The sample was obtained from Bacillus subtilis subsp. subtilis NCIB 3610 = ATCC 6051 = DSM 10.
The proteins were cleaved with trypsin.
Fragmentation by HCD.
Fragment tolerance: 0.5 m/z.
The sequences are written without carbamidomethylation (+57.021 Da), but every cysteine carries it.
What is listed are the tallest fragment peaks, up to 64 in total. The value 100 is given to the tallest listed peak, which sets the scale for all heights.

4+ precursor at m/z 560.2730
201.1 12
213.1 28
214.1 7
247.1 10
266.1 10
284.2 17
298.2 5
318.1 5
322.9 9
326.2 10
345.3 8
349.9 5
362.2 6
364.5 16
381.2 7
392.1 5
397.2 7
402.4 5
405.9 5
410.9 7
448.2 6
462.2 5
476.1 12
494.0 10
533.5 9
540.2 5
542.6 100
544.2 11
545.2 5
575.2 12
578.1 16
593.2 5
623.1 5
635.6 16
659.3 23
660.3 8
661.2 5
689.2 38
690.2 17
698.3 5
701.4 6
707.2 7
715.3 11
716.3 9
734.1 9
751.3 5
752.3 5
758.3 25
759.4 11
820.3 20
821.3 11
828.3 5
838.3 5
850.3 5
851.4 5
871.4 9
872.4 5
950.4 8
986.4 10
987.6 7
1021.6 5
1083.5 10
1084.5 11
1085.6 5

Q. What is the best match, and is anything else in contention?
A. EVQHVNMMDAPDIVDFLHK - almost certain, 99%

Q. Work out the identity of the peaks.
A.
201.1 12 ?
213.1 28 ?
214.1 7 ?
247.1 10 ?
266.1 10 y(2)-H2O
284.2 17 y(2)
298.2 5 ?
318.1 5 ?
322.9 9 ?
326.2 10 ?
345.3 8 ?
349.9 5 ?
362.2 6 ?
364.5 16 ?
381.2 7 ?
392.1 5 ?
397.2 7 y(3)
402.4 5 ?
405.9 5 ?
410.9 7 ?
448.2 6 ?
462.2 5 ?
476.1 12 b(4)-H2O
494.0 10 b(4) or y(8)^2
533.5 9 ?
540.2 5 ?
542.6 100 b(9)^2 or y(9)^2
544.2 11 y(4)
545.2 5 y(4) 13C
575.2 12 b(5)-H2O
578.1 16 b(10)^2 or y(10)^2
593.2 5 b(5)
623.1 5 ?
635.6 16 y(11)^2
659.3 23 y(5)
660.3 8 y(5) 13C
661.2 5 ?
689.2 38 b(6)-H2O
690.2 17 ?
698.3 5 ?
701.4 6 ?
707.2 7 b(6)
715.3 11 ?
716.3 9 ?
734.1 9 ?
751.3 5 ?
752.3 5 ?
758.3 25 y(6)
759.4 11 y(6) 13C
820.3 20 b(7)-H2O
821.3 11 b(7)-H2O 13C
828.3 5 ?
838.3 5 b(7)
850.3 5 ?
851.4 5 ?
871.4 9 y(7)
872.4 5 y(7) 13C
950.4 8 ?
986.4 10 y(8)
987.6 7 y(8) 13C
1021.6 5 ?
1083.5 10 y(9)
1084.5 11 b(9)
1085.6 5 b(9) 13C

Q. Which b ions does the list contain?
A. b5, b6, b7 and b9.

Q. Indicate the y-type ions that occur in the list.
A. y2, y3, y4, y5, y6, y7, y8, y9 and y11.